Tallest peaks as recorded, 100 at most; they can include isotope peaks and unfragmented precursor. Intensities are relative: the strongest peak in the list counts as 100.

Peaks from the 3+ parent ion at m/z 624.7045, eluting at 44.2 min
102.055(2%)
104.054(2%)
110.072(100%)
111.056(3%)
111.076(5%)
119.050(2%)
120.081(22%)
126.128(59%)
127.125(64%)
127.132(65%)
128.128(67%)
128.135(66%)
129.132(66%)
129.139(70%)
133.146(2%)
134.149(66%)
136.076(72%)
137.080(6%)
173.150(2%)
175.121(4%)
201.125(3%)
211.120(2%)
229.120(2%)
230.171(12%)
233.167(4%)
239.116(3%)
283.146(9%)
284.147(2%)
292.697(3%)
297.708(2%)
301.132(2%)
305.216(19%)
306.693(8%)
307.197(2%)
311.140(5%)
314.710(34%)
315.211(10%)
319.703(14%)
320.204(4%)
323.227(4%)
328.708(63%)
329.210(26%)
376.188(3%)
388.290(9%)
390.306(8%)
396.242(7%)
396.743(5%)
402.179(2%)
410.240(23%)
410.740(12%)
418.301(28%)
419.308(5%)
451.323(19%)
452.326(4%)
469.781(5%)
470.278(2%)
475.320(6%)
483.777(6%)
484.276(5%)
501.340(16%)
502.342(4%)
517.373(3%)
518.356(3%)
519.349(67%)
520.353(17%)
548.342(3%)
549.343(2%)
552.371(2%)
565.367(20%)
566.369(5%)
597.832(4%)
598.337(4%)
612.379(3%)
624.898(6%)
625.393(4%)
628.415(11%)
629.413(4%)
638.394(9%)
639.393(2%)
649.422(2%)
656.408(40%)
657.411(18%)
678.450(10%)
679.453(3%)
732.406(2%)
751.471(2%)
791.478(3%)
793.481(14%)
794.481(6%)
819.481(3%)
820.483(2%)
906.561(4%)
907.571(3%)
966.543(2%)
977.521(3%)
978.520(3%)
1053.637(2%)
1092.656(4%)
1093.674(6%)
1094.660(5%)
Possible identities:
1. (tmtpro)-ITHYFIDLNK(tmtpro) (confidence 99%)
Modified residues: a TMTpro tag on the N-terminus and a TMTpro tag on K10 | Chemical formula: C76[13C]14H140N16[15N]4O22 | Calculated monoisotopic mass: 1871.0802 Da | Precursor mass error: +6.1 ppm | Intensity explained: 88% | Bonds covered: 9 of 9 | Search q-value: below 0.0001 | From protein: Phytanoyl-CoA hydroxylase-interacting protein-like (Phyhipl, Q8BGT8) | Residues: 79-88 | Organism: Mus musculus | Measured neutral mass: 1871.092 Da
Fragment ions:
451.323	y1
565.367	y2
678.450	y3
793.481	y4
906.561	y5
1053.637	y6
418.301	b1
519.349	b2
656.408	b3
328.708	b3^2+
819.481	b4
410.240	b4^2+
966.543	b5
483.777	b5^2+
597.832	b7^2+
548.342	y2-17
501.340	b2-18
638.394	b3-18
319.703	b3-18^2+
390.306	a1
628.415	a3
791.478	a4
201.125	internal-ID-28
211.120	internal-TH-28
229.120	internal-ID
239.116	internal-TH
283.146	internal-YF-28
301.132	internal-HY
311.140	internal-YF
376.188	internal-FID
402.179	internal-THY
110.072	imm H
120.081	imm F
136.076	imm Y
305.216	whole tag
126.128	tag reporter
127.125	tag reporter
127.132	tag reporter
128.128	tag reporter
128.135	tag reporter
129.132	tag reporter
129.139	tag reporter
133.146	tag reporter
134.149	tag reporter
111.076	imm H M+1
137.080	imm Y M+1
284.147	internal-YF-28 M+1
320.204	b3-18^2+ M+1
329.210	b3^2+ M+1
410.740	b4^2+ M+1
419.308	b1 M+1
452.326	y1 M+1
484.276	b5^2+ M+1
502.342	b2-18 M+1
520.353	b2 M+1
566.369	y2 M+1
598.337	b7^2+ M+1
629.413	a3 M+1
639.393	b3-18 M+1
657.411	b3 M+1
679.453	y3 M+1
794.481	y4 M+1
820.483	b4 M+1
907.571	y5 M+1

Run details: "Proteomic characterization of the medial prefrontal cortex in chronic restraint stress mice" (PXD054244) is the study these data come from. Organism: Mus musculus. Sample conditions: material: medial prefrontal cortex. The enzyme used for digestion was trypsin. The mass spectrometer used for acquisition was Orbitrap Fusion Lumos.